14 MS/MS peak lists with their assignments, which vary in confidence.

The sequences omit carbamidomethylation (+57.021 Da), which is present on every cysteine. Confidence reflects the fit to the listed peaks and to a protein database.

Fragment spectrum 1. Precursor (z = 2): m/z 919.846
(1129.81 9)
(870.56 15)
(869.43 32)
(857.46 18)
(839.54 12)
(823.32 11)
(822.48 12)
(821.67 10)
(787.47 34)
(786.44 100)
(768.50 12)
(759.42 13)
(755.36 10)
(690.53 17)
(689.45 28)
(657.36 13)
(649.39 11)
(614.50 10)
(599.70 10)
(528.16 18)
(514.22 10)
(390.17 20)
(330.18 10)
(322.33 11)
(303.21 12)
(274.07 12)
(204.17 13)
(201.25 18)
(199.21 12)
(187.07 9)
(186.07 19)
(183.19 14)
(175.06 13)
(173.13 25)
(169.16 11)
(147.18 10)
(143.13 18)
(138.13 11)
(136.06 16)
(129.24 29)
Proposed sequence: SLEDS(ph)PYT(ph)PPSDSQR
How sure: very high
Alternative assignments: nothing close
Formula: C70H109N19O35P2
Share of listed intensity explained: 55%
Taxon: Homo sapiens
Order not fixed by the main ion series: S1-L2, D4-S5, P6-T8, P10-D12
Fragment assignments:
imm Y: 136.06
a2: 173.13
y1: 175.06
b2-H2O: 183.19
b2: 201.25
y2: 303.21
b3: 330.18
y3: 390.17
b5-H3PO4: 514.22
y10++: 614.50
y6: 689.45
y12++: 755.36
y7-H2O: 768.50
y7: 786.44
y7 isotope: 787.47
y8-H3PO4: 869.43
y8-H3PO4 isotope: 870.56

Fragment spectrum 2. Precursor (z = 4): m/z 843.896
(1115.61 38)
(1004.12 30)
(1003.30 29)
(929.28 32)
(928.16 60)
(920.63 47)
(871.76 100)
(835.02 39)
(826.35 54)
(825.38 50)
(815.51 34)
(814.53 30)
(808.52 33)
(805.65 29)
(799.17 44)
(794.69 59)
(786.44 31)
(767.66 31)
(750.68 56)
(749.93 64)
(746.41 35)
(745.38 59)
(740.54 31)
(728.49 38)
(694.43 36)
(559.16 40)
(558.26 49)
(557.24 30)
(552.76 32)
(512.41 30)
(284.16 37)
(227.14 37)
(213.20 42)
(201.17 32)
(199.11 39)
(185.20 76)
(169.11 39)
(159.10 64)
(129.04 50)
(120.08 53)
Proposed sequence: not identified

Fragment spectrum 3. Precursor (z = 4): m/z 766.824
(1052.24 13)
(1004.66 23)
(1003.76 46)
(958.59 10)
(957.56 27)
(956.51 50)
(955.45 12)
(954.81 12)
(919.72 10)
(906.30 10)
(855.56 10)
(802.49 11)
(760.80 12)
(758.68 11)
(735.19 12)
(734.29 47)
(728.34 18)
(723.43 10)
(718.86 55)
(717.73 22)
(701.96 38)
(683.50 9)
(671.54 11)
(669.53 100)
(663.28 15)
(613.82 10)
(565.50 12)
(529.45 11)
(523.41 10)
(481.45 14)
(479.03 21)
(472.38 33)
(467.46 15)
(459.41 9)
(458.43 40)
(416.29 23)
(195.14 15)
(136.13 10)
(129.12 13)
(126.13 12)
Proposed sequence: unassigned

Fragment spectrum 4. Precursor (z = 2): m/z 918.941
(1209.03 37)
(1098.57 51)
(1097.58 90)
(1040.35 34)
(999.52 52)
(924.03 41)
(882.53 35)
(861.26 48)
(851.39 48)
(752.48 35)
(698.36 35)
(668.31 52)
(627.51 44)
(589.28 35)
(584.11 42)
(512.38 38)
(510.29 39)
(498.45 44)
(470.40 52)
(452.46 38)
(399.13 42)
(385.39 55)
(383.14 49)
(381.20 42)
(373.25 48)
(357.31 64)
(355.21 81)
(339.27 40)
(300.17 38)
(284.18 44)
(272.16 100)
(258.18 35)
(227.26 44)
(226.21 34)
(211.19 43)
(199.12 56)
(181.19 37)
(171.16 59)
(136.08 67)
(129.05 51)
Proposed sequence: GVDLLLEGVQGESS(ph)PTR
How sure: low
Alternative assignments: GVDLLLEGVQGESSPT(ph)R - very low; GVDLLLEGVQGES(ph)SPTR - very low
Taxon: Homo sapiens
Fragment assignments under the best match:
a2: 129.05
b3: 272.16
y3: 373.25
b4: 385.39
b5: 498.45
y5: 627.51
y10-H3PO4: 999.52
y9: 1040.35
y10: 1097.58
y10 isotope: 1098.57

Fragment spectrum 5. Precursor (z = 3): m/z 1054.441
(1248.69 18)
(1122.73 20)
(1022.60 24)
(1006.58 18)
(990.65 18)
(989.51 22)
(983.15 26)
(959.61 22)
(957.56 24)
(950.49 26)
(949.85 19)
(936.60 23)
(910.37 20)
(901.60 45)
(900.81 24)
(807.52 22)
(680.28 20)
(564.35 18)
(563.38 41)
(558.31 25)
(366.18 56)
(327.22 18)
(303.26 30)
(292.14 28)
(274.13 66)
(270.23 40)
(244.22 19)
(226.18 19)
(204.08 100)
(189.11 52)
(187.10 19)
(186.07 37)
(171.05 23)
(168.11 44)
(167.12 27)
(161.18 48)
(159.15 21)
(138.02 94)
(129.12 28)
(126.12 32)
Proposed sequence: none found

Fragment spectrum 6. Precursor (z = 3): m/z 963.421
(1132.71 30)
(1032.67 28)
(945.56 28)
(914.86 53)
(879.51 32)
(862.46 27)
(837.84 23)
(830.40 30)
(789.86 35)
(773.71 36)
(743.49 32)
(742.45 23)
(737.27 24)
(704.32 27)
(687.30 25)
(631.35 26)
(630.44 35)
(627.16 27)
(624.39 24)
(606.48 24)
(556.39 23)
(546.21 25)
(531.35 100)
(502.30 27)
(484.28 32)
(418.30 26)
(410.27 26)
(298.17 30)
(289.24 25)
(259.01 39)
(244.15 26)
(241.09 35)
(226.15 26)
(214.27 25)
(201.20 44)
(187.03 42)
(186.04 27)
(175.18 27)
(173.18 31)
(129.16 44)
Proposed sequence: no peptide assigned

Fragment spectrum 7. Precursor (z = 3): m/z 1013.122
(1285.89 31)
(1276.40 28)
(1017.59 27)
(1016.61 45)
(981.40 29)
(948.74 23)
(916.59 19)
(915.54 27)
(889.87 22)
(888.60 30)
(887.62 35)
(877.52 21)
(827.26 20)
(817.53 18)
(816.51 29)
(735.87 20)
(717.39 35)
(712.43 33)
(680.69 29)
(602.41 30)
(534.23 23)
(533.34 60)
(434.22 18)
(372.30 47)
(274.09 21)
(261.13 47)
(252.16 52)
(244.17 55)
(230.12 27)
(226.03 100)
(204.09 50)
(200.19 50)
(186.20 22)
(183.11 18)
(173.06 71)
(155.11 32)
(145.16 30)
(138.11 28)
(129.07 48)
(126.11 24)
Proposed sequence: no confident match

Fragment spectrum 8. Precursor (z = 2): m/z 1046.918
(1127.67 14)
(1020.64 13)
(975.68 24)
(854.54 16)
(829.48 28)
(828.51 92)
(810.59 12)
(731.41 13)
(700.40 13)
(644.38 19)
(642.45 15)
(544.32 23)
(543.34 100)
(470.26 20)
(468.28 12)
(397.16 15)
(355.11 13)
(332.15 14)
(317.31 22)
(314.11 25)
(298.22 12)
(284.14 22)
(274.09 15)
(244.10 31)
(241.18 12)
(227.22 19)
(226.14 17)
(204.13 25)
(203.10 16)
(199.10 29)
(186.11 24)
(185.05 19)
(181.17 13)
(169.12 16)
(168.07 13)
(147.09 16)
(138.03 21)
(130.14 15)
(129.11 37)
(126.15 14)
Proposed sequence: DSESSNDDTS(ph)FPSTPEGIK
How sure: very low
Alternative assignments: DSESS(ph)NDDTSFPSTPEGIK - very low; DSES(ph)SNDDTSFPSTPEGIK - very low; DSESSNDDT(ph)SFPSTPEGIK - very low
Taxon: Homo sapiens
Fragment assignments under the best match:
y1-H2O: 129.11
y1: 147.09
b2-H2O: 185.05
b2-NH3: 186.11
b2: 203.10
b3-H2O: 314.11
y3: 317.31
b3: 332.15
y5: 543.34
y5 isotope: 544.32
y6: 644.38
y7: 731.41
y8: 828.51
y8 isotope: 829.48
y9: 975.68

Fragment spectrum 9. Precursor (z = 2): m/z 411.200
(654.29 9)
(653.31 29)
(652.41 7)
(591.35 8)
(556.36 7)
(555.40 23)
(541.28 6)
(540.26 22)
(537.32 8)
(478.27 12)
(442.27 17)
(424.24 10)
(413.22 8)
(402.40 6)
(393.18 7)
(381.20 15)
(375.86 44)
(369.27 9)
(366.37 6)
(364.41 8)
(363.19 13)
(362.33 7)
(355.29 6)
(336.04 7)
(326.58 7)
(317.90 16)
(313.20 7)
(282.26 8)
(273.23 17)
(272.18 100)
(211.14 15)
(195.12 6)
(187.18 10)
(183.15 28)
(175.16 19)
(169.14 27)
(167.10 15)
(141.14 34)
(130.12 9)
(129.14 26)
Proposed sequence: APLST(ph)PR
How sure: high
Alternative assignments: nothing close
Formula: C32H57N10O13P
Share of listed intensity explained: 58%
Taxon: Homo sapiens
Order not fixed by the main ion series: none
Fragment assignments:
a2: 141.14
b2: 169.14
y1: 175.16
y2: 272.18
b3: 282.26
y3-H3PO4: 355.29
b4: 369.27
y6++: 375.86
precursor-H2O++: 402.40
y4-H3PO4: 442.27
y4: 540.26
y4 isotope: 541.28
y5-H3PO4: 555.40
y5-H3PO4 isotope: 556.36
y6-H3PO4: 652.41
y5: 653.31
y5 isotope: 654.29

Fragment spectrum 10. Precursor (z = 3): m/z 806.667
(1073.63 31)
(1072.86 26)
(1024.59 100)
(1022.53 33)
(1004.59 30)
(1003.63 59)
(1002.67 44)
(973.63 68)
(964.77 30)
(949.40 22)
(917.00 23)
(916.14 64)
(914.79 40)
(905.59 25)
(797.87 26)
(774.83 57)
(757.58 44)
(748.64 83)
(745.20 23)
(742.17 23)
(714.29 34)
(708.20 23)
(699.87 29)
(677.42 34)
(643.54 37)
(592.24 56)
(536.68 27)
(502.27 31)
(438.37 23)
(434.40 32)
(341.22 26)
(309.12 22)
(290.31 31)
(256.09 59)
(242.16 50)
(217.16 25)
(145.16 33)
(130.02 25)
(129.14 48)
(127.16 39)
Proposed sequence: none found

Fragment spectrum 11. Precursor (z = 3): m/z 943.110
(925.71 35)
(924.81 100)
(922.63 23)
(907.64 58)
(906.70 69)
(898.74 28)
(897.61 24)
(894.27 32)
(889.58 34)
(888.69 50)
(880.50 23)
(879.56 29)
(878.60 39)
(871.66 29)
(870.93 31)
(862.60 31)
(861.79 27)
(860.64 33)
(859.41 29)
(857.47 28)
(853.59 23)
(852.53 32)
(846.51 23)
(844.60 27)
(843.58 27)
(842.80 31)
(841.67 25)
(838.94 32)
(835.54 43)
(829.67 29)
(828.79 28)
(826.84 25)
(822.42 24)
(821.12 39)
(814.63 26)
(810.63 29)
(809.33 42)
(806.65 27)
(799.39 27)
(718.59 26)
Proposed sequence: none found

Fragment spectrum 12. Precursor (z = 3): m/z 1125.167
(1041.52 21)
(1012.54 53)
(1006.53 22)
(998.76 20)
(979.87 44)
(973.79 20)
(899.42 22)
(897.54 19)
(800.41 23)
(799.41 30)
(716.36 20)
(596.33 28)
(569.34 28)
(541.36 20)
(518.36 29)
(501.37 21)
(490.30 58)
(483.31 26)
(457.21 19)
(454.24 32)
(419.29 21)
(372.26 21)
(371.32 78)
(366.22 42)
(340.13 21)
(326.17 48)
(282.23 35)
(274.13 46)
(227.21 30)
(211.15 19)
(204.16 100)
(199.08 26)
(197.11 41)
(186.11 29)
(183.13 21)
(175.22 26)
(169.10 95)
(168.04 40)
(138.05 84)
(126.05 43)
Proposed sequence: not identified

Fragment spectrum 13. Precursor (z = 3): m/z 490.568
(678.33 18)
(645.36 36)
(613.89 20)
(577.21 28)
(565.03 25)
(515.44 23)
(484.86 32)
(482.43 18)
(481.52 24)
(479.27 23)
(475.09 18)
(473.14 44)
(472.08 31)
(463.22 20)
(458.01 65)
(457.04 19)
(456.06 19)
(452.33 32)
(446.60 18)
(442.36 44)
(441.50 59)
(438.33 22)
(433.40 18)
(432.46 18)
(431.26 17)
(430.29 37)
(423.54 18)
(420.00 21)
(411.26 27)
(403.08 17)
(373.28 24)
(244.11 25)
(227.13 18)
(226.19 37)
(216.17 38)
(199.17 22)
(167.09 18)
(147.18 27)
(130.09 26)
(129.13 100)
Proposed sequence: DKVSDGVTKS(ph)PEK
How sure: high
Alternative assignments: DKVSDGVT(ph)KSPEK - very low
Formula: C58H101N16O26P
Share of listed intensity explained: 44%
Taxon: Homo sapiens
Order not fixed by the main ion series: V3-S4, G6-S10, P11-E12
Fragment assignments under the best match:
y1-H2O: 129.13
y1: 147.18
a2: 216.17
b2-H2O: 226.19
b2: 244.11
y3: 373.28
b4: 430.29
y12+++: 452.33
precursor-H3PO4+++: 458.01
y8++: 463.22
y9-H3PO4++: 472.08
precursor-H2O+++: 484.86
y10-H3PO4++: 515.44
y12++: 678.33

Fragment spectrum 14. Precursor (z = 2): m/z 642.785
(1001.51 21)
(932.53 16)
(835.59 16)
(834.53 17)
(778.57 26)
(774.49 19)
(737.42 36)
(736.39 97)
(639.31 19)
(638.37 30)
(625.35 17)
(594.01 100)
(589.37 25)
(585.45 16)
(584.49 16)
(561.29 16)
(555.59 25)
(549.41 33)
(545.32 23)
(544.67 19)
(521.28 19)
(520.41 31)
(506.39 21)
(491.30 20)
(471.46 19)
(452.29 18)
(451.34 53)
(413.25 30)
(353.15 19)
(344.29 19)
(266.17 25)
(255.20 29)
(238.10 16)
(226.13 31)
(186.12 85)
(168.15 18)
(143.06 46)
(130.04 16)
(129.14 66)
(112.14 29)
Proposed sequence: S(ph)PSVPKS(ph)PTPK
How sure: low
Alternative assignments: S(ph)PSVPKSPT(ph)PK - very low
Taxon: Homo sapiens
Fragment assignments under the best match:
y1-H2O: 129.14
y2-H2O: 226.13
b4-H3PO4: 353.15
b4: 451.34
b4 isotope: 452.29
precursor-H3PO4++: 594.01
y7-H3PO4: 736.39
y7: 834.53

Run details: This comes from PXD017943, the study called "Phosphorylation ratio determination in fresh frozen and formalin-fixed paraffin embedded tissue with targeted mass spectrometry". The sample comes from Homo sapiens. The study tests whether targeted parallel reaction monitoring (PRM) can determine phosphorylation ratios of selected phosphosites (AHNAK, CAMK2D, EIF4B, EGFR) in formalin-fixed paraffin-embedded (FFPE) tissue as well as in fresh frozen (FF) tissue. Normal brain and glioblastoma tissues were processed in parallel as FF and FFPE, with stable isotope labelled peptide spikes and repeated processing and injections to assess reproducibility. Measured on Orbitrap Fusion Lumos. Fragment m/z values are accurate only to about 0.5.